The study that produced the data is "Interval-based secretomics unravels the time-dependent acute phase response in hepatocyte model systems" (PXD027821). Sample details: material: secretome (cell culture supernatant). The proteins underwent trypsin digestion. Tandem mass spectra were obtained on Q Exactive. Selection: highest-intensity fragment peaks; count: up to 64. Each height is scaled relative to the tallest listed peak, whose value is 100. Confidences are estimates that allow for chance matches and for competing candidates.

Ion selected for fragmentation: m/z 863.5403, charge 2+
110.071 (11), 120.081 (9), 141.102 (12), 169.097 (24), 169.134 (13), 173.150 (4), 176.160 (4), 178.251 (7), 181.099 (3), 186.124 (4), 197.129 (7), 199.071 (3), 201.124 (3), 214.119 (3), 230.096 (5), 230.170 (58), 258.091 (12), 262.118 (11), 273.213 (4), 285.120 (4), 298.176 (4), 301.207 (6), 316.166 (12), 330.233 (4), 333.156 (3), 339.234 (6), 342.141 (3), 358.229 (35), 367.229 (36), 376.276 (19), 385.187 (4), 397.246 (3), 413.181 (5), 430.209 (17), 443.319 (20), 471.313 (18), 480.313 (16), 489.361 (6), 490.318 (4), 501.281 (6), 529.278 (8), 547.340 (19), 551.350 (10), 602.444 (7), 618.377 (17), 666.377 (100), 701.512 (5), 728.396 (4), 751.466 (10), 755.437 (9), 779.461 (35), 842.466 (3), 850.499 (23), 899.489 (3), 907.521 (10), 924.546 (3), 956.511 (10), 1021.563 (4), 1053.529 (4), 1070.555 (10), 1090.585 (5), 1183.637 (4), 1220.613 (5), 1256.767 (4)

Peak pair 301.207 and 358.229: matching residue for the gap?
With a residue mass of 57.021, glycine (G) matches the gap of 57.022.

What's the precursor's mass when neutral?
1725.066 Da = 2 × (m/z − 1.00728).

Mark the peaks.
[(376.276, "y1"), (489.361, "y2"), (602.444, "y3"), (701.512, "y4"), (301.207, "b1"), (358.229, "b2"), (471.313, "b3"), (728.396, "b5"), (273.213, "a1"), (330.233, "a2"), (443.319, "a3"), (230.170, "whole tag")]

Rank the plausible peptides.
  (tmt)-AGIPC(cam)PTVVLLK(tmt) - 0.99

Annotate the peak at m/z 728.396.
The annotation at m/z 728.396 is b5, which stands for the first 5 residues (AGIPC), charge 1+.

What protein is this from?
Serine/threonine-protein kinase RIO3 (RIOK3, O14730), residues 342 to 353.

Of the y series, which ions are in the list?
y1, y2, y3 and y4.